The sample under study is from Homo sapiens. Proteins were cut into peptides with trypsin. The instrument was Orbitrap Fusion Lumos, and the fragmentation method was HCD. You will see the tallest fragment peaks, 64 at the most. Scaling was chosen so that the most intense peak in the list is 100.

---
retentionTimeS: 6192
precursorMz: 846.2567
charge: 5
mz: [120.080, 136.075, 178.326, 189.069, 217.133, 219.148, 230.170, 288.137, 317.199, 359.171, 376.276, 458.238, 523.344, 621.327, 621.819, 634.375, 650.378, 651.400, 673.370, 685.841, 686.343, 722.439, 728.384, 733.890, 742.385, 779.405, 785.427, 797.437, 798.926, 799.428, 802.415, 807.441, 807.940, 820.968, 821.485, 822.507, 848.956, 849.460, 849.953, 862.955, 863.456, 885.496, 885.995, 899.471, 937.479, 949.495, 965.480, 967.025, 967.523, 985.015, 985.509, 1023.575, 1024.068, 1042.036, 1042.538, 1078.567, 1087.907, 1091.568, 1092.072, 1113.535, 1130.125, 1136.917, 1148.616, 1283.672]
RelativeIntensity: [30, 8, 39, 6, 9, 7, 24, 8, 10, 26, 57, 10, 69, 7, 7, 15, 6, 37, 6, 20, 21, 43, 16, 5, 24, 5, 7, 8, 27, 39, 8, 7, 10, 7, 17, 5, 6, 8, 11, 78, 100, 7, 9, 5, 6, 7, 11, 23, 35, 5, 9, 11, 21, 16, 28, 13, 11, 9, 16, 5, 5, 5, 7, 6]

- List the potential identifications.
  1) MGVVEC[+57.0215]AK[+229.1629]HELLQPFNVLYEK[+229.1629]EGEFVAQFK[+229.1629]: 99%

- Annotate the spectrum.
  120.080,imm. F
136.075,imm. Y
189.069,b2+
230.170,intact tag
288.137,b3+
359.171,int(PFN)
376.276,y1+
458.238,int(PFNV)
523.344,y2+
621.327,b9++
634.375,y3-NH3+
651.400,y3+
673.370,int(EK[+229.1629]EG)
685.841,b10++
686.343,b10++ iso1
722.439,y4+
742.385,b11++
798.926,b12++
799.428,b12++ iso1
820.968,y10++
862.955,b13++
863.456,b13++ iso1
885.496,y11++
885.995,y11++ iso1
967.025,y12++
967.523,y12++ iso1
985.015,b15++
985.509,b15++ iso1
1023.575,y13++
1024.068,y13++ iso1
1042.036,b16++
1042.538,b16++ iso1
1091.568,b17++
1092.072,b17++ iso1
1130.125,y15++
1283.672,y9+

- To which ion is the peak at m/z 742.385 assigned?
  At m/z 742.385: b11++, corresponding to the first 11 residues (MGVVECAKHEL), charge 2+.

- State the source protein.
  Proliferation-associated protein 2G4 (PA2G4, Q9UQ80), residues 291 to 320.

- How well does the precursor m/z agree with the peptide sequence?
  Referenced to the computed m/z of 846.2576, the error is -1.1 ppm.